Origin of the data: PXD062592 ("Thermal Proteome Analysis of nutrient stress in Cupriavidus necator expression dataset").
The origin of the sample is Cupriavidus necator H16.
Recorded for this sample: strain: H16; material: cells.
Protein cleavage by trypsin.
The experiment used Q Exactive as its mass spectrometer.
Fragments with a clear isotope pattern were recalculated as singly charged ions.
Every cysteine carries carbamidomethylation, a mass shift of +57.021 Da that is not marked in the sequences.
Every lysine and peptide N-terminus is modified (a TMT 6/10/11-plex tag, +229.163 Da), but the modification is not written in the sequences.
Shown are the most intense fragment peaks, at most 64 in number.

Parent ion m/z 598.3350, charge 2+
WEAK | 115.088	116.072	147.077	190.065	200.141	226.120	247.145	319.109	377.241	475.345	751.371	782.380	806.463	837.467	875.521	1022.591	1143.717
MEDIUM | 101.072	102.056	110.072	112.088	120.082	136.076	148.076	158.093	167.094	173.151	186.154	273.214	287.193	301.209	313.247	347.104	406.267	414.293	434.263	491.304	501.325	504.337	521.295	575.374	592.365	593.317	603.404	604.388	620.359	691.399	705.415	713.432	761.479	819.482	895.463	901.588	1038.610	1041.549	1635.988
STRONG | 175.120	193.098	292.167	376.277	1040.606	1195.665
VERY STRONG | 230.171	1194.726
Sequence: ALSFGTSQR (90%)
Molecular formula: C49[13C]4H87N14[15N]O16
Theoretical neutral mass: 1194.6560 Da
Precursor mass error: -0.4 ppm
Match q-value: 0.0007
Observed mass: 1194.655 Da
Residues whose order the peaks leave open: F4-G5, S7-Q8
Assigned peaks:
101.072: imm Q
112.088: imm R-NH3
120.082: imm F
158.093: y1-NH3
175.120: y1
230.171: intact tag
273.214: a1
301.209: b1
414.293: b2
501.325: b3
705.415: b5
782.380: y7
806.463: b6
895.463: y8
1195.665: precursor